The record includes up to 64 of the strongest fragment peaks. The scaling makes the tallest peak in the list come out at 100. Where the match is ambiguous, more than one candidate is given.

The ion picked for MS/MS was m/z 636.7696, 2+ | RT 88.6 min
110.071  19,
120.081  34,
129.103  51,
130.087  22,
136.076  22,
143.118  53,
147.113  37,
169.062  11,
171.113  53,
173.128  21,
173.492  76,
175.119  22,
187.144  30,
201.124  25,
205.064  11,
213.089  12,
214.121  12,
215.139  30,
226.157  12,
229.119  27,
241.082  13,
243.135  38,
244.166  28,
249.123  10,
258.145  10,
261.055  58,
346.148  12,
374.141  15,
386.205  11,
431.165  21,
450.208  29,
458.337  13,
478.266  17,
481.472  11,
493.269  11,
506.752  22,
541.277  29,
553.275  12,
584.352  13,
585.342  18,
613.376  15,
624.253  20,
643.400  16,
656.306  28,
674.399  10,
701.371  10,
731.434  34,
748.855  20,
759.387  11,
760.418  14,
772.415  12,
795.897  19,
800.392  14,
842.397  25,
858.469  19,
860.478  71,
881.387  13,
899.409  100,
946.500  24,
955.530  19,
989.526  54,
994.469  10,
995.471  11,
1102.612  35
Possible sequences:
1. (fo)-C(cm)ALGWDHQEK [highly likely]
Mods: formylation on the N-terminus and carboxymethylation on C1; Calculated monoisotopic mass: 1271.5241 Da; Matched intensity: 33%; Bond coverage: 6 of 9; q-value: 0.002; Protein match: Src substrate cortactin (CTTN, Q14247); Order not shown by the fragments: C1-A2, H7-E9
Interpreted peaks:
imm. H: 110.07
y1-18: 129.10
y1-17: 130.09
y1: 147.11
y2-18: 258.15
b2: 261.06
a3: 346.15
b3: 374.14
y3-18: 386.21
b4: 431.17
y7^2: 450.21
y8^2: 506.75
y4: 541.28
y5: 656.31
y6: 842.40
y7-18: 881.39
y7: 899.41
y8-17: 995.47

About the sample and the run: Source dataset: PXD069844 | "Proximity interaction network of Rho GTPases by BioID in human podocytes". Origin (species): Homo sapiens. Experimental condition: material: immortalized podocytes, streptavidin pulldown; treatment: BioID bait Rac1; genotype: wild type. The sample was digested using trypsin. Data were collected on Orbitrap Fusion.